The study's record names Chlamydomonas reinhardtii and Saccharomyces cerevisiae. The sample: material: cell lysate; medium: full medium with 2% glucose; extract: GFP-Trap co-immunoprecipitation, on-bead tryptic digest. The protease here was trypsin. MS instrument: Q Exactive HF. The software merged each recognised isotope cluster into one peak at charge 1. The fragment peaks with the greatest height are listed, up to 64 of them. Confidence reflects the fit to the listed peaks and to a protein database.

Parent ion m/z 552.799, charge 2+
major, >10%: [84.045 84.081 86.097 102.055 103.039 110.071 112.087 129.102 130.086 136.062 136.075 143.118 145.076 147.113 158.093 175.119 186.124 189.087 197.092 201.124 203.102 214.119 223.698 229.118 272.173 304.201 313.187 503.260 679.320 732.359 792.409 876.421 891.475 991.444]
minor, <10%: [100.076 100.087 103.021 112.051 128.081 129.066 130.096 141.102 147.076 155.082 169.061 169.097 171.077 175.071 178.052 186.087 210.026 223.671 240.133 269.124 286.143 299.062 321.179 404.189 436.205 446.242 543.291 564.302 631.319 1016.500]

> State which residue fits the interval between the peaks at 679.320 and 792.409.
gap=113.089; residue=leucine or isoleucine (L/I); residue mass=113.084

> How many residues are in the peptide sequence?
Number of residues: 10.

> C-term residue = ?
Residue: lysine (K).

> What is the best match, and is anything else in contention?
- VNVIDKDSSK (0.99)

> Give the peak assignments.
- 147.113: y1
- 321.179: y3
- 436.205: y4
- 564.302: y5
- 679.320: y6
- 792.409: y7
- 891.475: y8
- 446.242: y8++
- 503.260: y9++
- 214.119: b2
- 313.187: b3
- 129.102: y1-H2O
- 130.086: y1-NH3
- 197.092: b2-NH3
- 186.124: a2
- 84.081: imm. K-NH3
- 86.097: imm. L/I